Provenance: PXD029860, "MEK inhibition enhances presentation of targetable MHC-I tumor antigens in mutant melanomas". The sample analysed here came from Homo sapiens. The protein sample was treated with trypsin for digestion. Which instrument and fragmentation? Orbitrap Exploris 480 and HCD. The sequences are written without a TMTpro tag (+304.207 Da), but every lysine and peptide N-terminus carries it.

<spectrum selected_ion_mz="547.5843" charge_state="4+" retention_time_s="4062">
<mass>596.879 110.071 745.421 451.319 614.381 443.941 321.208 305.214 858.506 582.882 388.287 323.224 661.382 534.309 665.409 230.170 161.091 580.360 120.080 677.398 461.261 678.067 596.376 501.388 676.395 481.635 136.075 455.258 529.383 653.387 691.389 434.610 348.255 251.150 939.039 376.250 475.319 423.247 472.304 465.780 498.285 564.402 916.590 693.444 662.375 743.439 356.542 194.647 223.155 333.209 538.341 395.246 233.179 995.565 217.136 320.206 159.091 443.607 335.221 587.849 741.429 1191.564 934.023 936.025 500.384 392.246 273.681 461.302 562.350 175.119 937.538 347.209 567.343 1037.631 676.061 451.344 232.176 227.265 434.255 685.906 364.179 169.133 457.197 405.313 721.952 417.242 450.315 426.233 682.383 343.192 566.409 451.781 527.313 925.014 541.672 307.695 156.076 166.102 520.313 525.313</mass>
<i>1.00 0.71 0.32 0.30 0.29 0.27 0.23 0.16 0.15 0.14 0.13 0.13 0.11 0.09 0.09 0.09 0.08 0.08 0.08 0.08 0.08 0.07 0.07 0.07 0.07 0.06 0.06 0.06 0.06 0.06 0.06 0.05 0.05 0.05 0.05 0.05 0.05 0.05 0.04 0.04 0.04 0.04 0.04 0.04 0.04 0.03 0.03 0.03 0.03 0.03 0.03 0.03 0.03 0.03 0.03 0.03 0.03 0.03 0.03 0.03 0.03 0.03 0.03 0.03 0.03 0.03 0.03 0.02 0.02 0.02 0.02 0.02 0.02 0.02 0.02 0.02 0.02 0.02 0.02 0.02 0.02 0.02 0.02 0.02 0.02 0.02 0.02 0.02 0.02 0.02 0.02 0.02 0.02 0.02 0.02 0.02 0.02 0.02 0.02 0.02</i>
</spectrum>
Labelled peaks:
* 451.32 = y1 +K
* 614.38 = y2 +Y
* 307.70 = y2^2
* 745.42 = y3 +M
* 858.51 = y4 +L
* 995.57 = y5 +H
* 498.29 = y5^2
* 376.25 = b1 +A
* 475.32 = b2 +V
* 661.38 = b4 +AD
* 596.88 = b6^2 +KV
* 665.41 = b7^2 +H
* 443.94 = b7^3
* 721.95 = b8^2 +L
* 481.64 = b8^3
* 525.31 = b9^3 +M
* 538.34 = b5-H2O^2
* 348.26 = a1
* 223.16 = int. HL-CO
* 251.15 = int. HL
* 110.07 = Imm-H
* 136.08 = Imm-Y
* 305.21 = tag ion
Candidate: AVADKVHLMYK
How sure: 99%
Modified residues: only the fixed ones
Chemical formula: C82[13C]21H170N18[15N]6O24S
Calculated mass: 2186.3067 Da
Error: +0.6 ppm
Intensity explained: 55%
Backbone bonds with an ion: 8 of 10
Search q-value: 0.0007
From protein: E3 ubiquitin/ISG15 ligase TRIM25 (TRIM25, Q14258)
Protein positions: 592-602
Organism: Homo sapiens
Measured neutral mass: 2186.308 Da
Termini: one end was not made by the enzyme
Residues the ladder does not order: A3-D4, K5-V6